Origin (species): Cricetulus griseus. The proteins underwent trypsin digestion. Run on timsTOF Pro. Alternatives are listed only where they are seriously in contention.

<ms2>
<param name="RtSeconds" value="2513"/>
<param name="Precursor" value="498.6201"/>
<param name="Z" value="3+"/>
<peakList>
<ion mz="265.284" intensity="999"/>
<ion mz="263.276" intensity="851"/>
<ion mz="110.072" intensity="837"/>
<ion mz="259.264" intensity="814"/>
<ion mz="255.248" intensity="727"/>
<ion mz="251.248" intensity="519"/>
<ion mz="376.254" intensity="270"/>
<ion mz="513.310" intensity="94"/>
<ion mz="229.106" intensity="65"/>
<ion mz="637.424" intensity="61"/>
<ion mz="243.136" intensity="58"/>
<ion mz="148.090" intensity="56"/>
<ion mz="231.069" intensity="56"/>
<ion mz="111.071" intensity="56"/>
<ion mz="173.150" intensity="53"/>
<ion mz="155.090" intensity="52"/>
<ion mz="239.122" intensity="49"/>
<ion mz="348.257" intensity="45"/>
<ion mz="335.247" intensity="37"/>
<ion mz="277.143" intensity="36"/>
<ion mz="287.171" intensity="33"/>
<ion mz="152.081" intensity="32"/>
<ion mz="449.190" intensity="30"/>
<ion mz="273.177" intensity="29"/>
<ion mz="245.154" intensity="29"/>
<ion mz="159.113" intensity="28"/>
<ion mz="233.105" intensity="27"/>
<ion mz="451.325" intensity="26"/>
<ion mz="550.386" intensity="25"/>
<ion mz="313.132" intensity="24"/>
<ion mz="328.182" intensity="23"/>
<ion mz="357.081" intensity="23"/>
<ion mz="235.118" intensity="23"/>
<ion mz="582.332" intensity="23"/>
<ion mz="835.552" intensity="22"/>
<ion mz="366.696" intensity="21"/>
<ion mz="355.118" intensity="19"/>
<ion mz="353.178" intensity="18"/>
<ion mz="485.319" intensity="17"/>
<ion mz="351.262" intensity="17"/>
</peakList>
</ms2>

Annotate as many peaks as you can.
451.325 = y1; 550.386 = y2; 637.424 = y3; 376.254 = b1; 513.310 = b2; 582.332 = b3-H2O; 348.257 = a1; 485.319 = a2; 110.072 = immonium H

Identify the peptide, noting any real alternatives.
[+304.2071]-AHSC[+57.0215]PSVK[+304.2071] (confidence 98%)

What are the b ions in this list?
b1 and b2.

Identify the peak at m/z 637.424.
m/z 637.424 = y3; the last 3 residues (SVK), charge 1+.

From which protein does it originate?
Vitamin K-dependent protein S (Pros1, A0A8C2LN33), residues 662 to 669; it is shared, with other genes numbering 2.